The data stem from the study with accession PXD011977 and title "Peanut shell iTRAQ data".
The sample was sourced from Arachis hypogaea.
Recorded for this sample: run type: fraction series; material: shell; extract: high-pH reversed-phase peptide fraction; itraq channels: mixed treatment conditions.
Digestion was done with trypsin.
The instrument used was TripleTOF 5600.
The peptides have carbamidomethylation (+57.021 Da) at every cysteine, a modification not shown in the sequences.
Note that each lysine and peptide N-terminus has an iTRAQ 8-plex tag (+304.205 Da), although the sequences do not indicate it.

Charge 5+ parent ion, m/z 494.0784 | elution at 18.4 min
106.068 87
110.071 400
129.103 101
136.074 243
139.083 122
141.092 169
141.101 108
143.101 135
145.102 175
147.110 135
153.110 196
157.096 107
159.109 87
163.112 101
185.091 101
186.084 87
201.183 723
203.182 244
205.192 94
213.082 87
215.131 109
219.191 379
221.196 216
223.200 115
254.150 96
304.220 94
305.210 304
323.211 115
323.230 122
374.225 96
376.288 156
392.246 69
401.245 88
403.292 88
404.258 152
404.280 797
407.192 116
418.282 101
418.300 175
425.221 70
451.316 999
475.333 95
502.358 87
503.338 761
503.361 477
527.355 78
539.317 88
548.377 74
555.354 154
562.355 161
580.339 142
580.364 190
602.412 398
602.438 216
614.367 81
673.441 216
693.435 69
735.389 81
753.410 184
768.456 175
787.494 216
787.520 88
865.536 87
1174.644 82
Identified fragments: immonium H (110.071), tag ion (305.210), b(1)+ (418.300), y(1)+ (451.316), a(2)+ (527.355), b(2)+ (555.354), b(4)+ (768.456), b(5)+ (865.536), b(8)-H2O+ (1174.644)
Peptide matches: {"IHVNPPETVNPDPSTLK": "90%"}
Chemical formula: C96[13C]14H180N28[15N]2O33 | Calculated mass: 2465.3739 Da | Precursor error: -7.4 ppm | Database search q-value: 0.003 | Neutral mass: 2465.356 Da | Residues the ladder does not order: V3-N4, P6-L16